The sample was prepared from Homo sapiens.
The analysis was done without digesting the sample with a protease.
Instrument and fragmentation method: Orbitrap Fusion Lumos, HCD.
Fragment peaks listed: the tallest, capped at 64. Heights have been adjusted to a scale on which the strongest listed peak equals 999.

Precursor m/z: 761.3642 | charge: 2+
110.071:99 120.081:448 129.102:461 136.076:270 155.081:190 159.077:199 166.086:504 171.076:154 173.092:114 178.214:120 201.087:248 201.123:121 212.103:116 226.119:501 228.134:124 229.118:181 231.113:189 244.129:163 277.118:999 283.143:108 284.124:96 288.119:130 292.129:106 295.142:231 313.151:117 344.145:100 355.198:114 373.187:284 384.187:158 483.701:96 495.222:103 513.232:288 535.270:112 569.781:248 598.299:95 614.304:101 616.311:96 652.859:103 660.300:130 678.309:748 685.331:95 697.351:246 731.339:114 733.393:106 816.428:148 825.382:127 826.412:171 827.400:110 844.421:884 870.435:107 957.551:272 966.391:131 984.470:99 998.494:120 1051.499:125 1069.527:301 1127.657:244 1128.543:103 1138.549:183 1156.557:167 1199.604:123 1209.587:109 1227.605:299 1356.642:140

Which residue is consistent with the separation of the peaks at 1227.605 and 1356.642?
Subtraction gives 129.037, which matches the residue mass of glutamate (E) (129.043).

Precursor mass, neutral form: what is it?
From (m/z − 1.00728) × 2 we get 1520.714 Da.

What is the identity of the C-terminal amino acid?
Residue: phenylalanine (F).

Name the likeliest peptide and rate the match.
  LDDKPQFPGASAEF (almost certain, 99%)

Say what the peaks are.
imm F: 120.081
int(PG): 155.081
int(AS): 159.077
y1: 166.086
int(AE-CO): 173.092
int(AE): 201.087
a2: 201.123
int(PQ): 226.119
b2: 229.118
int(DK): 244.129
y2-H2O: 277.118
int(SAE): 288.119
int(PGAS): 313.151
b3: 344.145
int(PQF): 373.187
int(PGASA): 384.187
int(PGASAE): 513.232
b10²⁺: 535.270
b11-H2O²⁺: 569.781
int(PQFPGA): 598.299
b12²⁺: 614.304
y7-H2O: 660.300
y7: 678.309
b6: 697.351
a7: 816.428
y8: 825.382
b7-H2O: 826.412
b7-NH3: 827.400
b7: 844.421
b9: 998.494
b10: 1069.527
b11-H2O: 1138.549
b11: 1156.557
a12: 1199.604
b12-H2O: 1209.587
b12: 1227.605
b13: 1356.642

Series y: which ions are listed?
y1, y7 and y8.

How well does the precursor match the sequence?
Theoretical m/z 761.3646; mass error -0.6 ppm.

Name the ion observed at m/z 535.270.
It is b10²⁺ at m/z 535.270: the first 10 residues (LDDKPQFPGA), charge 2+.

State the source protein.
2-oxoisovalerate dehydrogenase subunit alpha, mitochondrial (BCKDHA, P12694), residues 48 to 61.